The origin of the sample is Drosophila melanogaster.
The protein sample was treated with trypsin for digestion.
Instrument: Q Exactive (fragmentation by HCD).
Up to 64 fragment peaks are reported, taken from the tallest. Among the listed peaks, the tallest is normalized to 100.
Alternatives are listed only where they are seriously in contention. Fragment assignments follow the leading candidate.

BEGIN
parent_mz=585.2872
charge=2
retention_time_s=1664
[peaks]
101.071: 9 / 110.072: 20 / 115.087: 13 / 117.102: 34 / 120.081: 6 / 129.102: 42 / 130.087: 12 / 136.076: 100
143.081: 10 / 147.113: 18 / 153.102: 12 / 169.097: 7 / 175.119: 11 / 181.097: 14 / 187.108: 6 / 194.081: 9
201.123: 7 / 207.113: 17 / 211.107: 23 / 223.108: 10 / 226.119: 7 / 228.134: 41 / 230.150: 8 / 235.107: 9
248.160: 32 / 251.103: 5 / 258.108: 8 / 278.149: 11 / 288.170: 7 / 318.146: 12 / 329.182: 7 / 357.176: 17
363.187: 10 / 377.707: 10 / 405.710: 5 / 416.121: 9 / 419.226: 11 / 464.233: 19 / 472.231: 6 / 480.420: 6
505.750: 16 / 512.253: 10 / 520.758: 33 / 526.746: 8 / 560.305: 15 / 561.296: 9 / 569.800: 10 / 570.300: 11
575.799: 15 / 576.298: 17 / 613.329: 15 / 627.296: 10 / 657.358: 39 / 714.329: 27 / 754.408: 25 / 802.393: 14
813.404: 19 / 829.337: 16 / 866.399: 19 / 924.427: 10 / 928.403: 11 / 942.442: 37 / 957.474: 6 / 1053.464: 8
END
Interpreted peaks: {"Imm-Q": 101.071, "y(1)-18": 129.102, "y(1)-17": 130.087, "Imm-Y": 136.076, "y(1)": 147.113, "b(2)-17": 211.107, "b(2)": 228.134, "y(2)-18": 230.150, "y(2)": 248.160, "a(3)": 329.182, "b(3)": 357.176, "y(3)": 363.187, "y(4)": 464.233, "y(9)-18^2+": 526.746, "y(5)": 627.296, "y(6)": 714.329, "y(7)": 813.404, "y(8)-18": 924.427, "y(8)": 942.442, "y(9)-17": 1053.464}
Proposed peptide: VQEVSYTDTK, probability 99%
Mods: none | Formula: C50H80N12O20 | Mass error: -1.1 ppm | Backbone bonds with an ion: 8 of 9 | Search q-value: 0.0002 | Order not shown by the fragments: V1-Q2